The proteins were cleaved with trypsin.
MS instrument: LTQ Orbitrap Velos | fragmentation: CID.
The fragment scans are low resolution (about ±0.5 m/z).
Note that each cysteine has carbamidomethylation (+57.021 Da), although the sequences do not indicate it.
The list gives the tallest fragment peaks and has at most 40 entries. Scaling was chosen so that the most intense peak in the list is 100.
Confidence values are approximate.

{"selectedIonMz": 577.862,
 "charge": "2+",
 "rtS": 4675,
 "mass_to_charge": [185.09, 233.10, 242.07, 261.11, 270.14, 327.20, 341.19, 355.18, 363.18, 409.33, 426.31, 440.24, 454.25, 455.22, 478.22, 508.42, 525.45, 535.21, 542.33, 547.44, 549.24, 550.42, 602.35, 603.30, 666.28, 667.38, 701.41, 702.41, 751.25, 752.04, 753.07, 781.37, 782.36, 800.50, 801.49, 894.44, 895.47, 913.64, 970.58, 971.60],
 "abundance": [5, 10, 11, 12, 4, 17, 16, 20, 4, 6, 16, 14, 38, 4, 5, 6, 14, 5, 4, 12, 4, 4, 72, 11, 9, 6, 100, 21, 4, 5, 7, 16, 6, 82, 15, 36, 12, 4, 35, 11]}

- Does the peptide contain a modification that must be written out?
  No modifications to list.

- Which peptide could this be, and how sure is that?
  AIGLVVPSLTGK
Match probability: 99%

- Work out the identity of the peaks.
  185.09: b(2); 242.07: b(3); 327.20: a(4); 355.18: b(4); 426.31: a(5); 454.25: b(5); 455.22: b(5) 13C; 535.21: b(6)-H2O; 542.33: y(11)^2+; 602.35: y(6); 603.30: y(6) 13C; 701.41: y(7); 702.41: y(7) 13C; 800.50: y(8); 801.49: y(8) 13C; 913.64: y(9); 970.58: y(10); 971.60: y(10) 13C